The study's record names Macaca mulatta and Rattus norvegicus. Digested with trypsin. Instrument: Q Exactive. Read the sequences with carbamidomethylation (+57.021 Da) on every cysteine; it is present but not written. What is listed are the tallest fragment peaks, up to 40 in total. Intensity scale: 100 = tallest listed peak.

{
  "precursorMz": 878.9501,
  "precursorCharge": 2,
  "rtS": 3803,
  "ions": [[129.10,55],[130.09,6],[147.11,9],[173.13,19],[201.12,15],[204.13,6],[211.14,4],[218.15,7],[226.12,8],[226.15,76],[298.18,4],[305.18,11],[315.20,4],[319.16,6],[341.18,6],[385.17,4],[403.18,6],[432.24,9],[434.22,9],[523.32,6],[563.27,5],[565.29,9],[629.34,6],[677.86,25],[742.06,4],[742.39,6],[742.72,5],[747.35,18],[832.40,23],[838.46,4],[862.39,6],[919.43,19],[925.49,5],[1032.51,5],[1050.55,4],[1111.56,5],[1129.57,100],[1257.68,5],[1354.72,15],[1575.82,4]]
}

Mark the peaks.
129.10 -> y1-18, 130.09 -> y1-17, 147.11 -> y1, 173.13 -> a2, 201.12 -> b2, 211.14 -> PL internal, 218.15 -> y2, 226.15 -> PK internal, 298.18 -> PLS internal, 305.18 -> y3, 341.18 -> DPK internal, 385.17 -> b4-18, 403.18 -> b4, 434.22 -> y4, 523.32 -> PKPLS internal, 563.27 -> y5, 565.29 -> y11^2, 629.34 -> y12^2, 677.86 -> y13^2, 832.40 -> y8, 838.46 -> b8, 919.43 -> y9, 925.49 -> b9, 1032.51 -> y10, 1111.56 -> y11-18, 1129.57 -> y11, 1354.72 -> y13

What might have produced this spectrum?
SLSDPKPLSPTAEESAK
Match probability: 0.99

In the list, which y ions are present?
y1, y2, y3, y4, y5, y8, y9, y10, y11, y12 and y13.

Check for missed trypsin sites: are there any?
Missed sites: 0.